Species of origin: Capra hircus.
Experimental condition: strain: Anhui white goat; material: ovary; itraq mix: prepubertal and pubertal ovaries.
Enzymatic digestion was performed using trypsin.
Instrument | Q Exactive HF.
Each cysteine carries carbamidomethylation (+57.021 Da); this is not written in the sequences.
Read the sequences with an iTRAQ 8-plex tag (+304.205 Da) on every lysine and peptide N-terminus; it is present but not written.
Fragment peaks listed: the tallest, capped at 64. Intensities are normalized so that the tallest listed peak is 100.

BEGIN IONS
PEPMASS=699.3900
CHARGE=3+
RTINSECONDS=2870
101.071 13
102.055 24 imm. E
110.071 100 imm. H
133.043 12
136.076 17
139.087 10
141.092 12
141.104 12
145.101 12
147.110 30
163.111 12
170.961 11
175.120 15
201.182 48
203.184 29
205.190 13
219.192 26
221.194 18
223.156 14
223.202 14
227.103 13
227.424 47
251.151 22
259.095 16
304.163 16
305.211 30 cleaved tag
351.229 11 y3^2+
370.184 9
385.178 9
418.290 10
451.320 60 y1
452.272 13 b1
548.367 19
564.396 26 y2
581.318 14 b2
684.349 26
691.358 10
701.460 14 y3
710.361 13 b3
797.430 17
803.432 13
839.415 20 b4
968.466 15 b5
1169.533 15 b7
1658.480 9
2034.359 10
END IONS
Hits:
1) FEEEENSLLHLK [99%]
Mods: only the fixed ones
Chemical formula: C80[13C]14H150N22[15N]2O29
Calculated monoisotopic mass: 2095.1411 Da
Precursor error: +3.4 ppm
Intensity explained: 38%
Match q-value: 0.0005
Neutral mass: 2095.148 Da